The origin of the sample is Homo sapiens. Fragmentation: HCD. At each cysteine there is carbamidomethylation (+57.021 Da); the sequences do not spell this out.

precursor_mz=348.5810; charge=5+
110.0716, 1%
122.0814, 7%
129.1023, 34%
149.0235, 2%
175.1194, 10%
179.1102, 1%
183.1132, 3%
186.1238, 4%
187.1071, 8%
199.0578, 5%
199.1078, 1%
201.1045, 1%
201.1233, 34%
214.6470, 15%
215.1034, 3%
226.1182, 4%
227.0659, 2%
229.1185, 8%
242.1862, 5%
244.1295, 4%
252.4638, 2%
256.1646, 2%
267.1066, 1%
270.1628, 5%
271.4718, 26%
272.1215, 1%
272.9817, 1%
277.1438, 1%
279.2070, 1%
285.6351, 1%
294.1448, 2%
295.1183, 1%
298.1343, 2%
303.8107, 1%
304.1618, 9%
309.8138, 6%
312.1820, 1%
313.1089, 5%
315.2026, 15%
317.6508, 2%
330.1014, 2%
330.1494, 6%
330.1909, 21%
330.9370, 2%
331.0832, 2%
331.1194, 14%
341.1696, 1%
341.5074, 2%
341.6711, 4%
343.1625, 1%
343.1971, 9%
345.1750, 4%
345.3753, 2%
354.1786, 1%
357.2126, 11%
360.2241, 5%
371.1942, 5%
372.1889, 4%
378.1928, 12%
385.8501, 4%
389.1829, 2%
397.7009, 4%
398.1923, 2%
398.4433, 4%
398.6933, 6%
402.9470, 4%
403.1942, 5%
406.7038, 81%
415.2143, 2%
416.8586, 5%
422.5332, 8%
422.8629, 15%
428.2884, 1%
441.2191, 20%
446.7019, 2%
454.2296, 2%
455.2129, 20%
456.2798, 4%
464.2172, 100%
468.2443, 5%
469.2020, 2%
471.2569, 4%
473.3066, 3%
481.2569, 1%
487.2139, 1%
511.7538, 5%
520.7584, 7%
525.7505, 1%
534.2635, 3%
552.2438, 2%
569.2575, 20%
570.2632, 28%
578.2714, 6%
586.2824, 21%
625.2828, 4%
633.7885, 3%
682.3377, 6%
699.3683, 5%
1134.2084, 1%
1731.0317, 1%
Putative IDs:
- LKDVQDLDGGKEHER: near certain
Mods: none
Chemical formula: C72H119N23O27
Precursor mass error: +2.3 ppm
Protein match: RUN and FYVE domain-containing protein 1 (RUFY1, Q96T51)
Residues whose order the peaks leave open: L1-K2, G10-K11
Fragment ions: 110.0716 [immonium H], 175.1194 [y1], 179.1102 [b3++], 186.1238 [GK internal], 187.1071 [DV-CO internal], 201.1233 [DL-CO internal], 215.1034 [DV internal], 229.1185 [DL internal], 242.1862 [b2], 244.1295 [KD internal], 252.4638 [y6+++], 267.1066 [EH internal], 271.4718 [y7+++], 285.6351 [y4++], 304.1618 [y2], 309.8138 [y8+++], 341.1696 [y5-NH3++], 341.6711 [b6-NH3++], 343.1625 [DVQ internal], 343.1971 [KDV internal], 345.1750 [p-NH3^5], 345.3753 [p-NH3^5 M+1], 357.2126 [b3], 372.1889 [GGKE internal], 378.1928 [y6++], 385.8501 [y10+++], 397.7009 [y7-H2O++], 398.1923 [y7-NH3++], 406.7038 [y7++], 428.2884 [a4], 441.2191 [y3], 455.2129 [y8-H2O++], 456.2798 [b4], 464.2172 [y8++], 471.2569 [KDVQ internal], 511.7538 [y9-H2O++], 520.7584 [y9++], 570.2632 [y4], 578.2714 [y10++], 633.7885 [y11-NH3++], 682.3377 [b6-NH3], 699.3683 [b6]